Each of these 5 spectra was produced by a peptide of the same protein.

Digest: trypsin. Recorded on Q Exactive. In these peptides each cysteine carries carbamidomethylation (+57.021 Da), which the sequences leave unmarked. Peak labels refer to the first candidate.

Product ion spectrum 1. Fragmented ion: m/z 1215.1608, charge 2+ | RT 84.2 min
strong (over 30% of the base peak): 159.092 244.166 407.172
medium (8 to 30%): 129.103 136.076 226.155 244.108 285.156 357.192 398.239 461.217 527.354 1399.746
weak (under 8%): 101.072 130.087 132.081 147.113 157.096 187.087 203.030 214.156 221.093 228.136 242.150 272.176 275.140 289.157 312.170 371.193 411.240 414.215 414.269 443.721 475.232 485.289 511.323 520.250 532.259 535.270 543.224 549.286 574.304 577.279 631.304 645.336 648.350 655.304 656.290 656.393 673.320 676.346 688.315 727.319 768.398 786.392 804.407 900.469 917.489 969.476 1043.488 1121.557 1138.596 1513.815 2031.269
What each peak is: y(1) = 147.113, y(2) = 244.166, y(4) = 414.269, y(5) = 527.354, y(6) = 656.393, y(14) = 1399.746, b(2) = 221.093, b(3) = 407.172, b(4) = 520.250, b(5) = 577.279, b(6) = 676.346, b(7) = 804.407, b(8) = 917.489, y(1)-18 = 129.103, y(1)-17 = 130.087, y(2)-18 = 226.155, b(7)-18 = 786.392, b(8)-17 = 900.469, a(5) = 549.286, a(6) = 648.350, internal GV = 157.096, internal QL-28 = 214.156, internal VQ = 228.136, internal QL = 242.150, internal GW = 244.108, internal GVQ = 285.156, internal GWL = 357.192, internal AELG = 371.193, internal LGVQ = 398.239, internal GWLG = 414.215, imm. Q = 101.072, imm. Y = 136.076, imm. W = 159.092
ID: YGWLGVQLIGTDANTIAELGIPK, probability 99%

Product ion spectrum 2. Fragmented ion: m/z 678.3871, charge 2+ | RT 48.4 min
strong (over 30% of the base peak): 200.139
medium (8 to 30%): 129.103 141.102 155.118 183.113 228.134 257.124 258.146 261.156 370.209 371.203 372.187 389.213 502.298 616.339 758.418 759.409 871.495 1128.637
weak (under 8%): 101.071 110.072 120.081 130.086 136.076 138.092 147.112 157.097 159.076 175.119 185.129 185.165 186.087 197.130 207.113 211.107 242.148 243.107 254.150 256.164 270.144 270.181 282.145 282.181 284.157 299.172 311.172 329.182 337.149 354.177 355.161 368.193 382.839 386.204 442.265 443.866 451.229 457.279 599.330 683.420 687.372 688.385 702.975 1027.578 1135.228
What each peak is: y(1) = 147.112, y(2) = 261.156, y(3) = 389.213, y(4) = 502.298, y(5) = 616.339, y(6) = 687.372, y(7) = 758.418, y(8) = 871.495, y(10) = 1027.578, y(11) = 1128.637, b(2) = 228.134, b(3) = 329.182, b(4) = 386.204, y(1)-18 = 129.103, y(1)-17 = 130.086, y(3)-17 = 372.187, y(7)-17(2+) = 371.203, b(2)-17 = 211.107, b(3)-18 = 311.172, b(4)-18 = 368.193, a(2) = 200.139, internal GV = 157.097, internal TG = 159.076, internal IA = 185.129, internal AN = 186.087, internal IQ = 242.148, internal QN = 243.107, internal IAA = 256.164, internal AAN = 257.124, internal TGV = 258.146, internal GVI = 270.181, internal ANI = 299.172, internal IAAN = 370.209, imm. Q = 101.071
ID: NITGVIAANIQNK, probability 99%

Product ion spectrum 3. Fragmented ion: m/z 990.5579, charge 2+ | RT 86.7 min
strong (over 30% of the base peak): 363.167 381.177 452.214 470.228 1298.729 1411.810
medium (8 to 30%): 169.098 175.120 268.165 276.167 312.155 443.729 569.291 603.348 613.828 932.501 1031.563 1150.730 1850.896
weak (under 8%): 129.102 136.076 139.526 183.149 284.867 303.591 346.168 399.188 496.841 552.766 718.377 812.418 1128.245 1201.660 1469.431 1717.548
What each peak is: y(1) = 175.120, y(2) = 276.167, y(5) = 603.348, y(6) = 718.377, y(8) = 932.501, y(9) = 1031.563, y(11) = 1201.660, y(12) = 1298.729, y(13) = 1411.810, b(3) = 312.155, b(4) = 399.188, b(5) = 470.228, b(6) = 569.291, b(4)-18 = 381.177, b(5)-18 = 452.214, internal PA = 169.098, internal PAV = 268.165
ID: [Gln->pyro-Glu]-QVTSAVLPAVVTLDVVETR, probability 99%

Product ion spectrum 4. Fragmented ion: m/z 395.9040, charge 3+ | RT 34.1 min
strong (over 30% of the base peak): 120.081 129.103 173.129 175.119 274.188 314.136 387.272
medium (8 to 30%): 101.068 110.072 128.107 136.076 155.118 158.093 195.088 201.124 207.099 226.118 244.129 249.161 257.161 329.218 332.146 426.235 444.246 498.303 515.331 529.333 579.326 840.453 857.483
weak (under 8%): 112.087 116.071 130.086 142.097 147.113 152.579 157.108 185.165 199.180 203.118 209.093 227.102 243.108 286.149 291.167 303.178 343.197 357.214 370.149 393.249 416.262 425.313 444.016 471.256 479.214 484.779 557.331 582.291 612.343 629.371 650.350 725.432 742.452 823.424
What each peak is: y(1) = 175.119, y(2) = 274.188, y(3) = 387.272, y(4) = 515.331, y(5) = 629.371, y(6) = 742.452, y(7) = 857.483, b(2) = 201.124, b(3) = 329.218, b(4) = 444.246, b(5) = 557.331, y(1)-18 = 157.108, y(1)-17 = 158.093, y(2)-17 = 257.161, y(4)-17 = 498.303, y(5)-17 = 612.343, y(6)-17 = 725.432, y(7)-17 = 840.453, y(8)-17(2+) = 484.779, b(4)-18 = 426.235, a(2) = 173.129, a(5) = 529.333, internal NQ = 243.108, internal KD = 244.129, internal VKD = 343.197, internal KDI = 357.214, internal KDIN = 471.256, imm. R-17 = 112.087
ID: TVKDINQLVR, probability 99%

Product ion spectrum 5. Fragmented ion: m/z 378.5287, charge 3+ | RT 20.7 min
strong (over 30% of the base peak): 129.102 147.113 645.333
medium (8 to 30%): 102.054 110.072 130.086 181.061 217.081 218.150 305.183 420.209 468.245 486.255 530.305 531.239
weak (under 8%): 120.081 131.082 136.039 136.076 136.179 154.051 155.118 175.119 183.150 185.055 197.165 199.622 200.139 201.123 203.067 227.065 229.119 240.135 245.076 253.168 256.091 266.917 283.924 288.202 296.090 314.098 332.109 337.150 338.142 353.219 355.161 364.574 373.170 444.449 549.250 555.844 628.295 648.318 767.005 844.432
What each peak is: y(1) = 147.113, y(2) = 218.150, y(3) = 305.183, y(4) = 420.209, y(5) = 549.250, y(6) = 648.318, b(2) = 245.076, b(3) = 373.170, b(4) = 486.255, y(1)-18 = 129.102, y(1)-17 = 130.086, y(2)-18 = 200.139, y(2)-17 = 201.123, y(5)-18 = 531.239, b(2)-18 = 227.065, b(3)-18 = 355.161, b(4)-18 = 468.245, a(2) = 217.081, internal DS-18 = 185.055, internal DS = 203.067, internal VE = 229.119, internal EDS-18 = 314.098, internal EDS = 332.109, imm. E = 102.054
ID: DEKIVEDSAK, probability 99%

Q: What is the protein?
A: Do family serine endopeptidase (FUT82_02860, A0A0B7GXS8, Treponema phagedenis).

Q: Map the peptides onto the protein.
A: QVTSAVLPAVVTLDVVETR (66-84), YGWLGVQLIGTDANTIAELGIPK (301-323), TVKDINQLVR (357-366), DEKIVEDSAK (398-407), NITGVIAANIQNK (430-442).

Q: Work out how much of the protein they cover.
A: 75 of 501 residues covered (15%).